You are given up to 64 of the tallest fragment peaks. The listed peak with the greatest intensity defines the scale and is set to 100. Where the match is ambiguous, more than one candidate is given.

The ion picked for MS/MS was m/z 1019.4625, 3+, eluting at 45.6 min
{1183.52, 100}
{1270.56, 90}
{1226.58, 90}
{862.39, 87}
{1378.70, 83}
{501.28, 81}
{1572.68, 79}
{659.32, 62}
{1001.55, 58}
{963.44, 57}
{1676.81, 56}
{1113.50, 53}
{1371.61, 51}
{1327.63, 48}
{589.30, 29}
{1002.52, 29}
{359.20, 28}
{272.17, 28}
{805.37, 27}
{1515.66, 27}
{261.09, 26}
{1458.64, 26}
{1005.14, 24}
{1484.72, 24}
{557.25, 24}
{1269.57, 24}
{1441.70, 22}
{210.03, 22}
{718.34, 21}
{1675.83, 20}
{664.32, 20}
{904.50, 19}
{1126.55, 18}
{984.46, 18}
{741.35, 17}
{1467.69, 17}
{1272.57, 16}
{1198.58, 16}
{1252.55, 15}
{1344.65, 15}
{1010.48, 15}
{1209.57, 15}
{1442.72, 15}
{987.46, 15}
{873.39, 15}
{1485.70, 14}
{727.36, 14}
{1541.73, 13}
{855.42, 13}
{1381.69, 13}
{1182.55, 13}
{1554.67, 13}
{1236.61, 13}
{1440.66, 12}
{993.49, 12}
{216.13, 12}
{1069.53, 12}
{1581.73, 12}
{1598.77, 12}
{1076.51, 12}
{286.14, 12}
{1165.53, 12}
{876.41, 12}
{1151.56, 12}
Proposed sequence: MELERPGGNEITR(+0.98)GGSTSYGTGSETESPR (prob. 99%)
Modified residues: citrullination on R13
Monoisotopic mass: 3055.3789 Da
Error: -4.3 ppm
Explained intensity: 60%
Cleavages seen: 19 of 28
Measured neutral mass: 3055.366 Da
What each peak is:
{1183.52, 100} <y11>
{1270.56, 90} <y12>
{1226.58, 90} <b11>
{862.39, 87} <y8>
{1378.70, 83} <unknown>
{501.28, 81} <unknown>
{1572.68, 79} <y16>
{659.32, 62} <b5>
{1001.55, 58} <unknown>
{963.44, 57} <y9>
{1676.81, 56} <unknown>
{1113.50, 53} <b10>
{1371.61, 51} <y13>
{1327.63, 48} <b12>
{589.30, 29} <y5>
{1002.52, 29} <unknown>
{359.20, 28} <y3>
{272.17, 28} <y2>
{805.37, 27} <y7>
{1515.66, 27} <y15>
{261.09, 26} <b2>
{1458.64, 26} <y14>
{1005.14, 24} <unknown>
{1484.72, 24} <b13>
{557.25, 24} <b10++>
{1269.57, 24} <unknown>
{1441.70, 22} <unknown>
{210.03, 22} <unknown>
{718.34, 21} <y6>
{1675.83, 20} <unknown>
{664.32, 20} <b12++>
{904.50, 19} <unknown>
{1126.55, 18} <unknown>
{984.46, 18} <b9>
{741.35, 17} <unknown>
{1467.69, 17} <b13-NH3>
{1272.57, 16} <unknown>
{1198.58, 16} <a11>
{1252.55, 15} <y12-H2O>
{1344.65, 15} <unknown>
{1010.48, 15} <unknown>
{1209.57, 15} <b11-NH3>
{1442.72, 15} <unknown>
{987.46, 15} <unknown>
{873.39, 15} <unknown>
{1485.70, 14} <unknown>
{727.36, 14} <unknown>
{1541.73, 13} <b14>
{855.42, 13} <unknown>
{1381.69, 13} <unknown>
{1182.55, 13} <unknown>
{1554.67, 13} <y16-H2O>
{1236.61, 13} <unknown>
{1440.66, 12} <unknown>
{993.49, 12} <unknown>
{216.13, 12} <unknown>
{1069.53, 12} <unknown>
{1581.73, 12} <b15-NH3>
{1598.77, 12} <b15>
{1076.51, 12} <unknown>
{286.14, 12} <unknown>
{1165.53, 12} <unknown>
{876.41, 12} <unknown>
{1151.56, 12} <unknown>

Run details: The biological material was derived from Homo sapiens. Conditions of this sample: material: lung tissue; clinical group: lung adenocarcinoma tumor; method: nanoLC-MS/MS, Q Exactive Plus, data-dependent, label-free. Protease: trypsin. Acquired with HCD fragmentation.